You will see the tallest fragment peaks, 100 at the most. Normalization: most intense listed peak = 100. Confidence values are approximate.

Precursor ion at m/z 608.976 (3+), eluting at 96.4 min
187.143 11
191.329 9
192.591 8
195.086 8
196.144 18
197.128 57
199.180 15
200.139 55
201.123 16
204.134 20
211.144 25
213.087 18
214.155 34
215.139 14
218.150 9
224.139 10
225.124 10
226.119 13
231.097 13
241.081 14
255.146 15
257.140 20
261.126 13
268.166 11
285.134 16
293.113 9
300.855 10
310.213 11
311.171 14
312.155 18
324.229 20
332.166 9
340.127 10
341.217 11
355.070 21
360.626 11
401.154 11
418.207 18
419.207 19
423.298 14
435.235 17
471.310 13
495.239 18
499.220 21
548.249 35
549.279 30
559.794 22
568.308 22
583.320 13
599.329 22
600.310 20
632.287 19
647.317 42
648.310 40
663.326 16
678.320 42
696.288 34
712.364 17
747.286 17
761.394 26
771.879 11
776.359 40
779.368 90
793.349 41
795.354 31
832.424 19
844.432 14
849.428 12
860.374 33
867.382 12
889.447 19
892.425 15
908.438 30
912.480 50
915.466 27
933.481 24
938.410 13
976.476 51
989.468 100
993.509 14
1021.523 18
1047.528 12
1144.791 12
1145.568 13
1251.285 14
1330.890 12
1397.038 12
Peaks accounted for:
- y3 +PYR, 435.235
- y4 +N, 549.279
- y5 +E, 678.320
- y6 +T, 779.368
- y8 +TI, 993.509
- b5, 648.310
- b6 +I, 761.394
- b7 +A, 832.424
- b8 +T, 933.481
- y3-17, 418.207
- y8-17, 976.476
- b8-18, 915.466
Best candidate: YREQAIATITENPYR (prob. 0.90)
Monoisotopic mass: 1823.9166 Da | Cleavages seen: 8 of 14 | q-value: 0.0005 | Organism: Chlorobaculum tepidum | Precursor neutral mass: 1823.906 Da | Stretches of unproven order: Y1-A5, P13-R15

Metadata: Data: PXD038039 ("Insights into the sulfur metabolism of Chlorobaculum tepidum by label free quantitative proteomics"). Sample: Chlorobaculum tepidum TLS. Lysis in S-TRAP buffer, TCEP/IAA, S-TRAP digestion, C18 desalting; nanoLC (C18, 45 min gradient for globules, 180 min for cells) on Orbitrap Fusion Lumos, DDA, HCD. The sample: material: whole cell lysate; time: 20 hours post incubation. Proteins were subjected to digestion with trypsin. The method of fragmentation was HCD.